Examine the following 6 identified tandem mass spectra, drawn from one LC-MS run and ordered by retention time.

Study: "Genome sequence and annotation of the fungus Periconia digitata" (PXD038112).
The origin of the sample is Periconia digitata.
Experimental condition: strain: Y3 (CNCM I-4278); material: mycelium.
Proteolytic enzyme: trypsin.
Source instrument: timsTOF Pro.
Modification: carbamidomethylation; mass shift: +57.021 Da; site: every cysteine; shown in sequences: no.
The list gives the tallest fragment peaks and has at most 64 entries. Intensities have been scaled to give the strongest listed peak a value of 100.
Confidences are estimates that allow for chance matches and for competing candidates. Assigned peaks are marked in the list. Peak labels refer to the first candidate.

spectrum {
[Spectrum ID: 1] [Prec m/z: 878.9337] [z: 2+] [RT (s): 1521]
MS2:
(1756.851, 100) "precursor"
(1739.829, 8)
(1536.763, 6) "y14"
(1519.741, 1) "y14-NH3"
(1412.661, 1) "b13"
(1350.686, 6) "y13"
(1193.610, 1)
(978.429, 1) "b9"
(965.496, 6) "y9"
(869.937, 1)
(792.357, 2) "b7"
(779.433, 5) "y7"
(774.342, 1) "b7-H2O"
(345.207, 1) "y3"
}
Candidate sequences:
* GYWGTNLGEPHSLPTK, probability 0.90

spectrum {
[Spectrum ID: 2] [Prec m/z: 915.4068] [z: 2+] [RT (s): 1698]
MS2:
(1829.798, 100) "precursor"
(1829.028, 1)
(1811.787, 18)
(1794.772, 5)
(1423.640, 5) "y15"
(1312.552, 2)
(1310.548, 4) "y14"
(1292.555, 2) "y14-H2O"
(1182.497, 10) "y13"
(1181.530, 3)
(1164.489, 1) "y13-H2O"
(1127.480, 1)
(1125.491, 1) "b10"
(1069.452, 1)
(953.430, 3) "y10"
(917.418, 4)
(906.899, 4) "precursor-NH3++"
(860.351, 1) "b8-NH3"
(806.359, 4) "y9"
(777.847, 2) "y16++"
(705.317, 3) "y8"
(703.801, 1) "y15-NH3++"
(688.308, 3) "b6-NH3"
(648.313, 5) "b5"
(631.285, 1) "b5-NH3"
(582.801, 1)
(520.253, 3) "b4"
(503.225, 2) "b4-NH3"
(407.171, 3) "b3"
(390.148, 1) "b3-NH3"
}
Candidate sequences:
* QFMIQGGDFTNGDGTGGK, probability 0.90

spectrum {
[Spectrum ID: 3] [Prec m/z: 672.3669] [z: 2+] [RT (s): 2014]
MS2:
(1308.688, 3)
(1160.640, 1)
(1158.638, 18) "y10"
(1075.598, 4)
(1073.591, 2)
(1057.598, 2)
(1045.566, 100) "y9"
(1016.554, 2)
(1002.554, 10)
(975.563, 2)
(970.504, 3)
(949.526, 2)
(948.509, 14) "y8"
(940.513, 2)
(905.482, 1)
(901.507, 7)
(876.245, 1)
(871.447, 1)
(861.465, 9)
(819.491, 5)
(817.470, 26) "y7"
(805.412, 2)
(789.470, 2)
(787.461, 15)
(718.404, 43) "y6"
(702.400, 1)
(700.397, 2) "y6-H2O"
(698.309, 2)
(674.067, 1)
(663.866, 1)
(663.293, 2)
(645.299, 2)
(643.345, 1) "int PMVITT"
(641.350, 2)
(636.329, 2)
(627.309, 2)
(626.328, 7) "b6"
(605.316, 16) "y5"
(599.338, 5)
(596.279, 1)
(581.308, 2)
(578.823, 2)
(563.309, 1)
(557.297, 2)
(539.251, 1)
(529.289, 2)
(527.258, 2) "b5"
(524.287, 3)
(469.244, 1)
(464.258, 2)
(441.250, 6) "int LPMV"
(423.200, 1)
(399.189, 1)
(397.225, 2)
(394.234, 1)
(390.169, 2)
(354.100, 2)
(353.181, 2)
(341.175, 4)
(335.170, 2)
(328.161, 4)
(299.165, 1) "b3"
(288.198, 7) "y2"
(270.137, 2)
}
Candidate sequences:
* ANLPMVITTDLR, probability 0.99

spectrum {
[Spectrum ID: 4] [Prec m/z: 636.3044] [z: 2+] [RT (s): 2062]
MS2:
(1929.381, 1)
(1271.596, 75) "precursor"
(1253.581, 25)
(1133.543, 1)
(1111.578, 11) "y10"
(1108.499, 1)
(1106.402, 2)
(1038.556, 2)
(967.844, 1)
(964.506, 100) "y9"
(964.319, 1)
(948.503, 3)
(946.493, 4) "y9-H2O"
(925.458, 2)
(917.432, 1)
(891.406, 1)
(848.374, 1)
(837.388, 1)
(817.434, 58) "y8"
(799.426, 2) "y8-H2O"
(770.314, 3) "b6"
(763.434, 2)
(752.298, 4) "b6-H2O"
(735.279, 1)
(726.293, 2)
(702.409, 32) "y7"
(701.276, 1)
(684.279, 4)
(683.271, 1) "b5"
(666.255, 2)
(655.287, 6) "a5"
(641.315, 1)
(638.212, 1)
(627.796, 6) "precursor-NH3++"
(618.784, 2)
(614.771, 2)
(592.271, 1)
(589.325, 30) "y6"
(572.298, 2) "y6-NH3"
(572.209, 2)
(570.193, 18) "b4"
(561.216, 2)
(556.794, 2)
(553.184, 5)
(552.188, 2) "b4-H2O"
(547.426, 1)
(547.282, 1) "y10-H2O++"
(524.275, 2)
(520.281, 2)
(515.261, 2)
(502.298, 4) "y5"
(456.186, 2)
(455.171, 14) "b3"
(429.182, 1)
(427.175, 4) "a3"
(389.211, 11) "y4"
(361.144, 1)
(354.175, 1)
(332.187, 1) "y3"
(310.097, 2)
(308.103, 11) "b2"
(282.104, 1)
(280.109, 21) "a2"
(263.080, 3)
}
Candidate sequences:
* CFFDLSIGGQK, probability 0.99

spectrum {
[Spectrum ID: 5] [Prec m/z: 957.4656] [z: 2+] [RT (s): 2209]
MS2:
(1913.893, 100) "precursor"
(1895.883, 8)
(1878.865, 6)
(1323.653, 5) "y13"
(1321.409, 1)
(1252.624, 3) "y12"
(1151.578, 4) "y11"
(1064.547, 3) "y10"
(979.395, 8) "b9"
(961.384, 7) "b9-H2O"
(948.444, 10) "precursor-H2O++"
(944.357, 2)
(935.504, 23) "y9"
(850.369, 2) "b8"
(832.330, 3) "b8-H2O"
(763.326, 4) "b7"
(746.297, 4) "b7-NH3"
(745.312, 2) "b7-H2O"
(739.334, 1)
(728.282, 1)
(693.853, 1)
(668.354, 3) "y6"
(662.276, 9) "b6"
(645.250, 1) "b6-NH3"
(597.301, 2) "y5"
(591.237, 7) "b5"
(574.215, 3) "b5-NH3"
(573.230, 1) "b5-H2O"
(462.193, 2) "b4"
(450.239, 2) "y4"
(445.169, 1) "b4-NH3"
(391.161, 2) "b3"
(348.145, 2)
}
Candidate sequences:
* QDFAEATSEPGLAFAFGR, probability 0.90

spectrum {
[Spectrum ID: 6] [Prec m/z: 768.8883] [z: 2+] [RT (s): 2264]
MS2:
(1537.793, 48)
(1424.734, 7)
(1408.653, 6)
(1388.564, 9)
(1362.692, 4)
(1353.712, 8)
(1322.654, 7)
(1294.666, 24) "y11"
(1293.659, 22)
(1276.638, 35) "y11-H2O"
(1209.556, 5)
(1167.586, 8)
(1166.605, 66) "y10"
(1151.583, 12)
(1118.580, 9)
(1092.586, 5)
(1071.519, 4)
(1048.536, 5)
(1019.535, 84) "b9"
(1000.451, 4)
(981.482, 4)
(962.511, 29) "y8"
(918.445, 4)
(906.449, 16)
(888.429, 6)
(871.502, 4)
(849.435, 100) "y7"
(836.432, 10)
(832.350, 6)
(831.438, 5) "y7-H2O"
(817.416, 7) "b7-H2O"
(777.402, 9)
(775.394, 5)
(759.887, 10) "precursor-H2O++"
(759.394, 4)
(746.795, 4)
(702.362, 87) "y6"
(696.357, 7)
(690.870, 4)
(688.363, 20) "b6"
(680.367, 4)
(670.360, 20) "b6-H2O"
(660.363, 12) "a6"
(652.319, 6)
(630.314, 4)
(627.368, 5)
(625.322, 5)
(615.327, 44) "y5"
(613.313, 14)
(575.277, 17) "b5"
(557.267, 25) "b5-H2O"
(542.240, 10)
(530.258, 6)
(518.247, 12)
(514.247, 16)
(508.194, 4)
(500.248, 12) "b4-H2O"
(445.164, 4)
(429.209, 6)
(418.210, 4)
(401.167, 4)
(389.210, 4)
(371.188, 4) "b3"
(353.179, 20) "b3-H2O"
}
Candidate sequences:
* EIQFGLFSPEEIK, probability 0.99